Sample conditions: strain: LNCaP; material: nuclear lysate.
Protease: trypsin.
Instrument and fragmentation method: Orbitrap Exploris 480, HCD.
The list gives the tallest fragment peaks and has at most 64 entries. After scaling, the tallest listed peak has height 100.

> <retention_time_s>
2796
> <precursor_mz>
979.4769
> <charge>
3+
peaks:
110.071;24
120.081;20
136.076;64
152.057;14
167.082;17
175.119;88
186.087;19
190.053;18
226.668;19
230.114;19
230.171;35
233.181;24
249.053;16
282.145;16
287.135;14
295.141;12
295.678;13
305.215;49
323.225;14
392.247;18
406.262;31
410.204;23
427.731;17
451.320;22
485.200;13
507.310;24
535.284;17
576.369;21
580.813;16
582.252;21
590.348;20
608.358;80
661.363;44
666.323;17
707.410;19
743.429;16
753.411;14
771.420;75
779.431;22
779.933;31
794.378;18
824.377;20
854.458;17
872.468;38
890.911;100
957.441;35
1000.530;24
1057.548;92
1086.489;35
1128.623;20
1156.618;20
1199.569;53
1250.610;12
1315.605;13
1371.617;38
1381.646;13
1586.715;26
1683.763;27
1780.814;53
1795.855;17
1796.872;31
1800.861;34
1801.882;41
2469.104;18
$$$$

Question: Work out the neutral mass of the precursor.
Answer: The expression (m/z − 1.00728) × 3 evaluates to 2935.409 Da.

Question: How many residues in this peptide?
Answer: Residues: 24.

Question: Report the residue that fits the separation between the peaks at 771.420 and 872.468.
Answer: With a residue mass of 101.048, threonine (T) matches the gap of 101.048.

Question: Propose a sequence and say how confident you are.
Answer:
* [TMTpro]-TTTYTQGVPPSQGDLEYQMSTTAR (0.99)

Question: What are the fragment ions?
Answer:
| m/z | ion |
|---|---|
| 136.076 | imm. Y |
| 175.119 | y1+ |
| 186.087 | int QG |
| 230.114 | int TQ |
| 282.145 | int PPS |
| 287.135 | int TQG |
| 305.215 | cleaved tag |
| 406.262 | b1+ |
| 410.204 | int PPSQ |
| 485.200 | int PSQGD |
| 507.310 | b2+ |
| 535.284 | y5+ |
| 582.252 | int PPSQGD |
| 590.348 | b3-H2O+ |
| 608.358 | b3+ |
| 666.323 | y6+ |
| 743.429 | a4+ |
| 753.411 | b4-H2O+ |
| 771.420 | b4+ |
| 794.378 | y7+ |
| 854.458 | b5-H2O+ |
| 872.468 | b5+ |
| 890.911 | y16++ |
| 957.441 | y8+ |
| 1000.530 | b6+ |
| 1057.548 | b7+ |
| 1086.489 | y9+ |
| 1128.623 | a8+ |
| 1156.618 | b8+ |
| 1199.569 | y10+ |
| 1371.617 | y12+ |
| 1586.715 | y14+ |
| 1683.763 | y15+ |
| 1780.814 | y16+ |